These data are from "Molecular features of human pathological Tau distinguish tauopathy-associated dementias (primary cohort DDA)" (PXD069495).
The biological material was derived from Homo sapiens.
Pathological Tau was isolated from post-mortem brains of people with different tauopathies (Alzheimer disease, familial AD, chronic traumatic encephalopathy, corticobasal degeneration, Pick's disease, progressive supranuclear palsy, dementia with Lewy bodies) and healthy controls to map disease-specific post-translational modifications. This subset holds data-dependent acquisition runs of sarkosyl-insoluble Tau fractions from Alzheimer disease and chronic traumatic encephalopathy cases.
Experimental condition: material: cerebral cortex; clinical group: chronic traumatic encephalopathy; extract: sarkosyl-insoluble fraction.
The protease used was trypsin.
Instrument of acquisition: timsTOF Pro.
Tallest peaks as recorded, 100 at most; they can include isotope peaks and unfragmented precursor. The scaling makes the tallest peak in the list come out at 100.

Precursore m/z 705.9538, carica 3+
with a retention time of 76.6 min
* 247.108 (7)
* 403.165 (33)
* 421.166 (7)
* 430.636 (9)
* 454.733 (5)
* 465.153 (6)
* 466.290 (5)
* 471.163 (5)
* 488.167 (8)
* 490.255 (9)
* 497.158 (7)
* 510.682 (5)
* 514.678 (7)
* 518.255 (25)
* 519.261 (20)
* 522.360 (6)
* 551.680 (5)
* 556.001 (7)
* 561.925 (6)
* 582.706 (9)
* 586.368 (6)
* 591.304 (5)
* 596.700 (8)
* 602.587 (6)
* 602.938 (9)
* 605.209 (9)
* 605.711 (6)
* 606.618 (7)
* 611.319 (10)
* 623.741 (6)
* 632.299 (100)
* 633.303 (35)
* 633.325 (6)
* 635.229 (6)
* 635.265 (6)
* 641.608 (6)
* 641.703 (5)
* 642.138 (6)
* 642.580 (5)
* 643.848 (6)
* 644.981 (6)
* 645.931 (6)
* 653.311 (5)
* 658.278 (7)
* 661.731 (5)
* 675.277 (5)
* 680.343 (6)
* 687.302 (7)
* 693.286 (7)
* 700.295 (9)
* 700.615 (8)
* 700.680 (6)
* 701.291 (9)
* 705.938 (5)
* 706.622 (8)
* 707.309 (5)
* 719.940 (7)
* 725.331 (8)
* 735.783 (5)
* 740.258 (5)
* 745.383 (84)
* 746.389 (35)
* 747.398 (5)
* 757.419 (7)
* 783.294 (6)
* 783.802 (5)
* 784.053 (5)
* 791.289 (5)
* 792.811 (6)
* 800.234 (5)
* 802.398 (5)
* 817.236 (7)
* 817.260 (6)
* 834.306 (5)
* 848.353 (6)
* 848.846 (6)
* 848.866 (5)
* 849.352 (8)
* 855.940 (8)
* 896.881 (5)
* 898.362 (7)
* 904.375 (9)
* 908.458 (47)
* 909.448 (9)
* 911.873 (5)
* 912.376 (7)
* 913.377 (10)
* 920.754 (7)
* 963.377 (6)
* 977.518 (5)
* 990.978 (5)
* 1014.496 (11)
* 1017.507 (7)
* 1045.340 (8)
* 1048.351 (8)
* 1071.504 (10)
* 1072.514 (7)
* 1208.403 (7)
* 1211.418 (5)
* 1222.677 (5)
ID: EYQLNDSAAYYLNDLDR with an iron(III) ion in place of three protons (+52.911 Da); the site is not settled
P(correct): 0.40
Close rivals: another sequence or form (0.60)
Fragment assignments: 403.165 -> b3-H2O, 421.166 -> b3, 454.733 -> y7++, 518.255 -> y4, 632.299 -> y5, 633.303 -> y5 13C, 745.383 -> y6, 746.389 -> y6 13C, 747.398 -> y6 13C2, 783.294 -> y13-NH3++, 783.802 -> y13-NH3++ 13C, 848.353 -> y14++, 908.458 -> y7, 912.376 -> y15++, 1045.340 -> b9, 1071.504 -> y8, 1072.514 -> y8 13C, 1208.403 -> b10